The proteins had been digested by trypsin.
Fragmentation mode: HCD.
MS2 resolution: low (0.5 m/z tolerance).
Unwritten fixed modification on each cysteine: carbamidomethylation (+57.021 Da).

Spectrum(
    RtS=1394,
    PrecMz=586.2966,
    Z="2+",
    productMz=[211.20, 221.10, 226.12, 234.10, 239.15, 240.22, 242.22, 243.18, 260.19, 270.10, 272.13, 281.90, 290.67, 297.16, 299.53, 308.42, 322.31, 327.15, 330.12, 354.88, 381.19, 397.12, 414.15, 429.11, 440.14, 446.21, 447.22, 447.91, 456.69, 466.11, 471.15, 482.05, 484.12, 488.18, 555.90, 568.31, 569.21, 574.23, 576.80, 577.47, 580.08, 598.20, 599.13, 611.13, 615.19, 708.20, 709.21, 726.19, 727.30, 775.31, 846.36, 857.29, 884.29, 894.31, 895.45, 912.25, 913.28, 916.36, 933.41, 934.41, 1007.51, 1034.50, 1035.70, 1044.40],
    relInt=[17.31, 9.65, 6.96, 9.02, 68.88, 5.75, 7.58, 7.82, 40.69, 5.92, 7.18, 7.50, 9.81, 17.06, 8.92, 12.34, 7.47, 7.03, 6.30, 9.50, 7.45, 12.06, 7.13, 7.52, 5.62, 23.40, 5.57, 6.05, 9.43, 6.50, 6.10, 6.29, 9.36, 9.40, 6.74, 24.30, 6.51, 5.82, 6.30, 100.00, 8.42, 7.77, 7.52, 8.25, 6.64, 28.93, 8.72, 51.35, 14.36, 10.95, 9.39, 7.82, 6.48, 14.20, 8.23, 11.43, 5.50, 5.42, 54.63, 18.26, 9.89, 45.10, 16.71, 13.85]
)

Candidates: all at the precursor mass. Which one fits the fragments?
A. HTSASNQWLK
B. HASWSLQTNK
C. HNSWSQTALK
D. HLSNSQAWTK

Best fit: A
b and y ions matched to peaks: 16 for A, 4 for B, 4 for C and 2 for D.

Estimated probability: 99%
Identified fragments: 260.19 = y(2) | 446.21 = y(3) | 574.23 = y(4) | 775.31 = y(6) | 846.36 = y(7) | 933.41 = y(8) | 1034.50 = y(9) | 239.15 = b(2) | 397.12 = b(4) | 484.12 = b(5) | 598.20 = b(6) | 299.53 = b(6)²⁺ | 726.19 = b(7) | 912.25 = b(8) | 456.69 = b(8)²⁺ | 242.22 = y(2)-H2O | 243.18 = y(2)-NH3 | 429.11 = y(3)-NH3 | 916.36 = y(8)-NH3 | 221.10 = b(2)-H2O | 466.11 = b(5)-H2O | 708.20 = b(7)-H2O | 894.31 = b(8)-H2O | 1007.51 = b(9)-H2O | 211.20 = a(2) | 577.47 = precursor-H2O²⁺ | 447.22 = y(3) isotope | 727.30 = b(7) isotope | 895.45 = b(8)-H2O isotope | 913.28 = b(8) isotope | 934.41 = y(8) isotope | 1035.70 = y(9) isotope